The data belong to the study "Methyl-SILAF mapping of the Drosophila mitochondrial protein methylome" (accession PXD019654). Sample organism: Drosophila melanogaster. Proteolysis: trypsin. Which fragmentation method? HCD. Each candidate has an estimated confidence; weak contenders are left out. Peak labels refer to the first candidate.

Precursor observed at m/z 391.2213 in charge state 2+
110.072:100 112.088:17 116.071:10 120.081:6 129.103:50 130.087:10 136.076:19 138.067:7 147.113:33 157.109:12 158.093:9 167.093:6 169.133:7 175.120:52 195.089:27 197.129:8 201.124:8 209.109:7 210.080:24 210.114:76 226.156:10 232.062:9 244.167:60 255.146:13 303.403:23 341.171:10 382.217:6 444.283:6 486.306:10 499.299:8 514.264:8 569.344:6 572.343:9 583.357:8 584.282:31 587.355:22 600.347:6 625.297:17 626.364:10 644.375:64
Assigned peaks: 175.120 (y1), 486.306 (y4), 587.355 (y5), 644.375 (y6), 195.089 (b2), 157.109 (y1-18), 158.093 (y1-17), 255.146 (y2-17), 569.344 (y5-18), 626.364 (y6-18), 167.093 (a2), 382.217 (p-18^2), 110.072 (Imm-H), 112.088 (Imm-R-17)
Candidate peptides:
* HGTITPR [0.98]
Chemical formula: C33H56N12O10
Monoisotopic mass: 780.4242 Da
Precursor error: +4.9 ppm
Cleavages seen: 4 of 6
Protein: GM13341p (Dmel\CG2100, Q9VNH2)
Location: 139-145
Species: Drosophila melanogaster
Neutral mass: 780.428 Da
Order not shown by the fragments: I4-P6